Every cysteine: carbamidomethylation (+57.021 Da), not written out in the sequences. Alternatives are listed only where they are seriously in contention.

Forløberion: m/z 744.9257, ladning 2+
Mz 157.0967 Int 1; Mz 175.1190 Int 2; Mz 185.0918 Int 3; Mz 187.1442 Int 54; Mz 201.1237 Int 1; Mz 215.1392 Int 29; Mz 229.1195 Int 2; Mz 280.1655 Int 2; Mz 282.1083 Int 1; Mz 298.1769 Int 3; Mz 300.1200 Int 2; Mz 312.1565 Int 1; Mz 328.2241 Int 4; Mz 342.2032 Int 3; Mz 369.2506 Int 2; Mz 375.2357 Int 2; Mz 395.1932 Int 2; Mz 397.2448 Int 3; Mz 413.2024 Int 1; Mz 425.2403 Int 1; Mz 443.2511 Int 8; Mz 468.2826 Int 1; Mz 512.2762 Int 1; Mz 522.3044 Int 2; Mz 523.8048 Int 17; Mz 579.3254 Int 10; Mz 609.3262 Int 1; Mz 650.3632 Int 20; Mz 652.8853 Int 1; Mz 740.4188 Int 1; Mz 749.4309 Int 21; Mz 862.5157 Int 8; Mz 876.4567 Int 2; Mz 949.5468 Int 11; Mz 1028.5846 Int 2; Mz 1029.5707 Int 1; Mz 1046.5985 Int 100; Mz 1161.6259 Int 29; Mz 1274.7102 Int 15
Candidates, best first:
* TLLDPSLVAGFTVR, probability 0.99
Mods: none | Chemical formula: C68H113N17O20 | Theoretical neutral mass: 1487.8348 Da | Precursor mass error: +1.4 ppm | Explained intensity: 98% | Backbone bonds with an ion: 11 of 13 | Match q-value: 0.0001 | Stretches of unproven order: T1-L2, T12-V13
Interpreted peaks: y1 (175.12); y3 (375.24); y4 (522.30); y5 (579.33); y6 (650.36); y7 (749.43); y8 (862.52); y9 (949.55); y10 (1046.60); y10^2 (523.80); y11 (1161.63); y12 (1274.71); b2 (215.14); b3 (328.22); b4 (443.25); b7 (740.42); y10-H2O (1028.58); y10-NH3 (1029.57); b4-H2O (425.24); b6-H2O (609.33); a2 (187.14); PS-CO internal (157.10); PS internal (185.09); SL internal (201.12); LD internal (229.12); PSL-H2O internal (280.17); DPS-H2O internal (282.11); PSL internal (298.18); DPS internal (300.12); LLD internal (342.20); PSLV internal (397.24); LDPS internal (413.20); PSLVA internal (468.28)

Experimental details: Material from Lathyrus oleraceus was analysed. Sample details: material: chloroplast membrane fraction; extract: sucrose gradient membrane fraction, in-gel tryptic digest. The protease here was trypsin. The instrument in this experiment was Orbitrap Eclipse.